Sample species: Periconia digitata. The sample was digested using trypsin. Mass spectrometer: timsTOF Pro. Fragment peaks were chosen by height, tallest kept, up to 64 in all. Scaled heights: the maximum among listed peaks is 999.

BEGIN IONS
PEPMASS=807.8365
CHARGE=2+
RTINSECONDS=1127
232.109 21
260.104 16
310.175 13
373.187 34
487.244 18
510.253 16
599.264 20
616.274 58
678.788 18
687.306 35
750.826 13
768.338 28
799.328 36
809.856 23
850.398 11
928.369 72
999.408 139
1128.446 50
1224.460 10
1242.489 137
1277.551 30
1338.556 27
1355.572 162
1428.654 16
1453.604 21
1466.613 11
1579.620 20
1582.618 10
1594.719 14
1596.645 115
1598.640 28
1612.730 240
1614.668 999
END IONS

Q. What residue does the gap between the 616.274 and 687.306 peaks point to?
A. Peak-to-peak difference 71.032; matches alanine (A), residue mass 71.037.

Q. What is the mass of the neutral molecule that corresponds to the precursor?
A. 1613.658 Da, obtained as 2 × (m/z − 1.00728).

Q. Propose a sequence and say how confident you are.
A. C[Carbamidomethyl]VLNEAC[Carbamidomethyl]EEEAYK (confidence 0.99)

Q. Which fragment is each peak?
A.
a2	232.109
b2	260.104
y2	310.175
b3	373.187
y4	510.253
b5	616.274
b6	687.306
y6	768.338
parent-NH3^2+	799.328
y7	928.369
y8	999.408
y9	1128.446
y10	1242.489
y11-NH3	1338.556
y11	1355.572
parent	1614.668

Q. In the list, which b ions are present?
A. b2, b3, b5 and b6.

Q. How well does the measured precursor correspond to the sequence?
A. Theoretical m/z = 807.8424, thus error = -7.2 ppm.

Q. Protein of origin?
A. 40S ribosomal protein S12 (PDIGIT_LOCUS6139, A0A9W4UF03), residues 67 to 79.